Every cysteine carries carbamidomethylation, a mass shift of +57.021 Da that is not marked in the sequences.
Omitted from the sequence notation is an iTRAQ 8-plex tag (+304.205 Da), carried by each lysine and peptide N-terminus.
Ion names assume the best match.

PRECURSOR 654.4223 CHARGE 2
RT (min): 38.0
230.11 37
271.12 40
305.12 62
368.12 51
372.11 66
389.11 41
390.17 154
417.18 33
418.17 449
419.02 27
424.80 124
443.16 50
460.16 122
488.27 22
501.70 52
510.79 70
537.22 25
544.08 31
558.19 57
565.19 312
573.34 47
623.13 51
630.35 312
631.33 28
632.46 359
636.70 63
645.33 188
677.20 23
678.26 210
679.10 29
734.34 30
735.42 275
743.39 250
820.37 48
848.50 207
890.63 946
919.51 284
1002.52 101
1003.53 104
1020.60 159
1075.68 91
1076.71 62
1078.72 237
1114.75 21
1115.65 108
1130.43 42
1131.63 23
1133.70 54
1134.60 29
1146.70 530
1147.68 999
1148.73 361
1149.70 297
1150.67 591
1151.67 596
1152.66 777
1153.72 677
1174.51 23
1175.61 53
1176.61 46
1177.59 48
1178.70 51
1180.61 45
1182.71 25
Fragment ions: 271.12 -> y2-NH3 | 389.11 -> y3 | 390.17 -> a1 | 418.17 -> b1 | 419.02 -> b1 M+1 | 443.16 -> y4-NH3 | 460.16 -> y4 | 537.22 -> a2 | 565.19 -> b2 | 573.34 -> y5 | 630.35 -> y6 | 631.33 -> y6 M+1 | 645.33 -> prec-H2O 2+ | 678.26 -> b3 | 679.10 -> b3 M+1 | 735.42 -> b4 | 743.39 -> y7 | 848.50 -> b5 | 890.63 -> y8 | 919.51 -> b6 | 1002.52 -> b7-H2O | 1003.53 -> b7-NH3 | 1020.60 -> b7 | 1115.65 -> b8-H2O | 1133.70 -> b8 | 1134.60 -> b8 M+1
Putative peptide: LFLGLATLR (0.99)
Modifications: only the fixed ones
Elemental formula: C55[13C]7H106N15[15N]O14
Cleavages seen: 8 of 8
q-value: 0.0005
Source protein: eIF-2-alpha kinase activator GCN1 (GCN1, P33892)
Protein's organism: Saccharomyces cerevisiae
Observed mass: 1306.830 Da

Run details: The biological source of the sample is Saccharomyces cerevisiae. Protease used: trypsin. The fragmentation method was CID. The fragment scans are low resolution (about ±0.5 m/z).